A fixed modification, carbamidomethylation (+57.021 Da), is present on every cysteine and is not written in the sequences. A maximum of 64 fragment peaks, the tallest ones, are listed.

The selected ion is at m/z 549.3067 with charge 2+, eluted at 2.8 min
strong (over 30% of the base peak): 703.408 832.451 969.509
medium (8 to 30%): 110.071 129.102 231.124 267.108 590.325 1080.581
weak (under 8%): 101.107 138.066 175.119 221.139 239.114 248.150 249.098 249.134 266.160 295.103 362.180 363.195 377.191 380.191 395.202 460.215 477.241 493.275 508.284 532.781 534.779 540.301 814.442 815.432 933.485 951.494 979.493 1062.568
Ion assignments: 175.119 -> y1, 363.195 -> y3, 477.241 -> y4, 590.325 -> y5, 703.408 -> y6, 832.451 -> y7, 969.509 -> y8, 266.160 -> b2, 395.202 -> b3, 508.284 -> b4, 460.215 -> y4-17, 814.442 -> y7-18, 815.432 -> y7-17, 951.494 -> y8-18, 248.150 -> b2-18, 249.134 -> b2-17, 377.191 -> b3-18, 101.107 -> a1, 540.301 -> prec-18^2, 239.114 -> internal HE-28, 249.098 -> internal HE-18, 267.108 -> internal HE, 362.180 -> internal HEL-18, 380.191 -> internal HEL, 493.275 -> internal HELL, 110.071 -> immonium H
Peptide matches:
1. KHELLNSTR (99%)
Formula: C46H80N16O15; Calculated mass: 1096.5989 Da; Precursor error: -0.1 ppm; Bond coverage: 7 of 8

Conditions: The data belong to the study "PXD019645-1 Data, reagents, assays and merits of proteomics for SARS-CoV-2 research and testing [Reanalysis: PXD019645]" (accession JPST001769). Enzyme: trypsin. Recorded on Orbitrap Fusion Lumos.